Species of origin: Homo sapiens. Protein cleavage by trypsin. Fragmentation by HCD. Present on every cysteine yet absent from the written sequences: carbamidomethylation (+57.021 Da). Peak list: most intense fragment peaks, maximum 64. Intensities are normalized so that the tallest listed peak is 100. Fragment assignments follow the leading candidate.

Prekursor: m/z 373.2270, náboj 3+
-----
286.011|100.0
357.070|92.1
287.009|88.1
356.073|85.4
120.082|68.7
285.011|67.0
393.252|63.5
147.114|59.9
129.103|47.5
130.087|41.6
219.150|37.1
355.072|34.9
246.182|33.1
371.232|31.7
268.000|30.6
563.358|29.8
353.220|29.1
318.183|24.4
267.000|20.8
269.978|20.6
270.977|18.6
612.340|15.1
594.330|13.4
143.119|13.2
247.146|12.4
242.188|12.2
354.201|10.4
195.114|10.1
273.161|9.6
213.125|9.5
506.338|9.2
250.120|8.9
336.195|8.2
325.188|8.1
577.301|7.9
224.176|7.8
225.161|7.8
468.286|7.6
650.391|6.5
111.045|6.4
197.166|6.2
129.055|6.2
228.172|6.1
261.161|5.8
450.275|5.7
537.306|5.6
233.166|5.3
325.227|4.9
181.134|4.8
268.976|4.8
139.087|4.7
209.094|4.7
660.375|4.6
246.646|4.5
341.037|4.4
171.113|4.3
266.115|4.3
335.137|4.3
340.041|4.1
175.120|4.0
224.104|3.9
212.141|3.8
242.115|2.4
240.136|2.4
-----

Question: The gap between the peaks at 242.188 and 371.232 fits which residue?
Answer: The two peaks differ by 129.044; this matches glutamate (E), residue mass 129.043.

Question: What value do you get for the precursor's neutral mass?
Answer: Mass (neutral) 1116.659 Da, computed as (m/z − 1.00728) × 3.

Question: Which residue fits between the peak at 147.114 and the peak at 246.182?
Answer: Gap of 99.068 observed, consistent with residue mass 99.068 for valine (V).

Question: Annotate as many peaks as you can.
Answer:
- Imm-F, 120.082
- y1-H2O+, 129.103
- y1-NH3+, 130.087
- y1+, 147.114
- int PSG-H2O, 224.104
- b2-H2O+, 224.176
- b2-NH3+, 225.161
- y2-H2O+, 228.172
- int PSG, 242.115
- b2+, 242.188
- y2+, 246.182
- int GIF, 318.183
- b3-H2O+, 353.220
- b3-NH3+, 354.201
- b3+, 371.232
- y3+, 393.252
- b4-H2O+, 450.275
- b4+, 468.286
- y4+, 506.338
- b5-H2O+, 537.306
- y5+, 563.358
- b6-H2O+, 594.330
- b6+, 612.340
- y6+, 650.391

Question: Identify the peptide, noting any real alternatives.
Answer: KLEPSGIFVK (0.99)

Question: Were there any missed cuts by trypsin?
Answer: 1 skipped, after K1.

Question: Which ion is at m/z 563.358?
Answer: Peak at m/z 563.358, assigned y5+: the last 5 residues (GIFVK), charge 1+.

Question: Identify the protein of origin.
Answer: Multiple PDZ domain protein (MPDZ, O75970), residues 399 to 408.